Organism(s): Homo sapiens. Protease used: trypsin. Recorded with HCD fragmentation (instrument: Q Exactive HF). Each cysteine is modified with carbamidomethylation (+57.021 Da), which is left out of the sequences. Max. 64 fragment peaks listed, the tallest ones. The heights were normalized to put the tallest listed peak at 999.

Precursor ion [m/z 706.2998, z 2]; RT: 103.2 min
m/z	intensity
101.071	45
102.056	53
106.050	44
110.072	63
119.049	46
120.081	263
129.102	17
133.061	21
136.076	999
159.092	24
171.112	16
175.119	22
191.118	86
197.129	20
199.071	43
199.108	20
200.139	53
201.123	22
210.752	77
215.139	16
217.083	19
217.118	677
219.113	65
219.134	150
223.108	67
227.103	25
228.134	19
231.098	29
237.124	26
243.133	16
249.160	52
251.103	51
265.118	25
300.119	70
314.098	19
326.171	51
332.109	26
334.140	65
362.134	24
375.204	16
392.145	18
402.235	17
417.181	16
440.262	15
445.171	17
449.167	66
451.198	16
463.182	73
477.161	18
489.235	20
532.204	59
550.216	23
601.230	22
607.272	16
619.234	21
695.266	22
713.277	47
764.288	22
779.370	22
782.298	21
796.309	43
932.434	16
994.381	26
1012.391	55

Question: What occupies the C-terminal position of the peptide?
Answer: Residue: serine (S).

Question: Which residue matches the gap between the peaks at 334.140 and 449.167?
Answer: The residue matching the gap of 115.027 is aspartate (D), residue mass 115.027.

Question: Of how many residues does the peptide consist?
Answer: A total of 12 residues.

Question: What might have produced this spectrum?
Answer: {"FADDTYTESYIS": 0.99}

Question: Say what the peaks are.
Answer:
- 106.05: y1
- 219.13: y2
- 219.11: b2
- 334.14: b3
- 449.17: b4
- 550.22: b5
- 713.28: b6
- 201.12: y2-H2O
- 532.20: b5-H2O
- 695.27: b6-H2O
- 796.31: b7-H2O
- 1012.39: b9-H2O
- 191.12: a2
- 199.07: int(DT-H2O)
- 217.08: int(DT)
- 223.11: int(SY-CO)
- 231.10: int(TE)
- 237.12: int(TY-CO)
- 251.10: int(SY)
- 265.12: int(TY)
- 314.10: int(DDT-H2O)
- 332.11: int(DDT)
- 102.06: imm. E
- 120.08: imm. F
- 136.08: imm. Y

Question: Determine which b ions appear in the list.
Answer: b2, b3, b4, b5 and b6.

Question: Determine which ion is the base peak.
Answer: It is imm. Y at m/z 136.076: the immonium ion of tyrosine.

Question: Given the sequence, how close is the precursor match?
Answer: Calculated m/z 706.2986 implies an error of +1.7 ppm.